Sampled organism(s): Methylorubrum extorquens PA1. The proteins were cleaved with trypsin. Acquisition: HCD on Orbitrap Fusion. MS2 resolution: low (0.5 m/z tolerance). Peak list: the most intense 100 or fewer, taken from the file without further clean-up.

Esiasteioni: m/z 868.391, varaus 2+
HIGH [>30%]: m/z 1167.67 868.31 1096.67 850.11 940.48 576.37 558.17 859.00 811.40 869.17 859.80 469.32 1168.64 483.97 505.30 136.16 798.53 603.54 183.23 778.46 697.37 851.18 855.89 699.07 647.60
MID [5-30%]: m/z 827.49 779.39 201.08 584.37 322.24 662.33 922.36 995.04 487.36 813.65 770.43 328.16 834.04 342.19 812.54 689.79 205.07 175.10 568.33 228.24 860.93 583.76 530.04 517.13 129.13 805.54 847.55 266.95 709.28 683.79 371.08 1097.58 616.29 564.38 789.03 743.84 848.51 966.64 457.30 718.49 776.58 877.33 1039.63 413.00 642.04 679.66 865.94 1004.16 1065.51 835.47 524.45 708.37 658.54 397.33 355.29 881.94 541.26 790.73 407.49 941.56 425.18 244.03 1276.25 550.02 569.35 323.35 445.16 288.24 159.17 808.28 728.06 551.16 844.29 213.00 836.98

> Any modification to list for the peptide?
Yes, namely oxidation on M2.

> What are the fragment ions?
- y10, 1167.67
- y9, 1096.67
- y7, 940.48
- y6, 811.40
- y3, 469.32
- y10 isotope, 1168.64
- immonium Y, 136.16
- b9-H2O, 778.46
- y5 or b8, 697.37
- y10²⁺, 584.37
- y2, 322.24
- y6 isotope, 812.54
- b2, 205.07
- y1, 175.10
- y4, 568.33
- y9 isotope, 1097.58
- y8 or b11, 1039.63
- a6, 541.26
- y7 isotope, 941.56
- b3-H2O, 244.03

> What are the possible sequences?
GM[+15.9949]GSGYAGVENEVFFR
Conf.: very strong, 99%

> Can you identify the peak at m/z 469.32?
m/z 469.32 is due to y3, that is, the last 3 residues (FFR), charge 1+.

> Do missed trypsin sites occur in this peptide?
None present.

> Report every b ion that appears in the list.
b2.

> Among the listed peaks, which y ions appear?
y1, y2, y3, y4, y6, y7, y9 and y10.